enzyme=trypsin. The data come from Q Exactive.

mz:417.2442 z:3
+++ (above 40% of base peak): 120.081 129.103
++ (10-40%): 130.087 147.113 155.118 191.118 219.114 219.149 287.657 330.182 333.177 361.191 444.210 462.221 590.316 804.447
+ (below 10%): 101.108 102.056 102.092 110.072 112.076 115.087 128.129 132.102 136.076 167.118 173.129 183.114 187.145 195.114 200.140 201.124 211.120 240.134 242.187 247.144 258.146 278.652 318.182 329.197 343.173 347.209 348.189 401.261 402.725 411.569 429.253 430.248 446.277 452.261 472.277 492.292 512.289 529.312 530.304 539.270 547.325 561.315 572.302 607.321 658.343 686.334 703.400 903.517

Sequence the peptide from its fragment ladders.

Converting the precursor at m/z 417.2442 (3+) to neutral mass gives 1248.711 Da.

From a start of water plus a proton (19.018), the y ions read from the C-terminal end:
y1 147.113: +128.095 = K
y 333.177: +186.064 = a gap that may be W, or A + D, or E + G (this step gives no order)
y 462.221: +129.044 = E
y 590.316: +128.095 = K
y 703.400: +113.084 = L/I
y 804.447: +101.047 = T
y 903.517: +99.070 = V
MH+ - last y ion: 346.20 = a stretch of undetermined residues

b ladder (N-terminus first), start = proton (1.007):
b2 200.140: +199.133 = a gap that may be A + K (this step gives no order)
b3 347.209: +147.069 = F
b4 446.277: +99.068 = V
b5 547.325: +101.048 = T

Result: <gap 199.133>FVTLKE<gap 186.064>K, incomplete where a mass is shown. Mass does not tell L from I, so L stands for either.

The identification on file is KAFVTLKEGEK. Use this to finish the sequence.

199.133: KA, 199.132 by calculation
186.064: GE, 186.064 by calculation
Its calculated mass is 1248.708 Da, and the precursor gives 1248.711.

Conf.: confident
Identified fragments:
101.108  a1
102.056  imm E
120.081  imm F
129.103  y1-H2O
130.087  y1-NH3
147.113  y1
173.129  int. VT-CO
183.114  b2-NH3
191.118  int. AF-CO
200.140  b2
201.124  int. VT
219.114  int. AF
219.149  int. FV-CO
242.187  int. LK
247.144  int. FV
258.146  y2-H2O
318.182  int. AFV
329.197  b3-H2O
330.182  b3-NH3
333.177  y3
347.209  b3
402.725  y7²⁺
411.569  p-NH3³⁺
429.253  b4-NH3
444.210  y4-H2O
446.277  b4
452.261  y8²⁺
462.221  y4
472.277  int. TLKE
529.312  b5-H2O
547.325  b5
561.315  y10²⁺
572.302  y5-H2O
590.316  y5
703.400  y6
804.447  y7
903.517  y8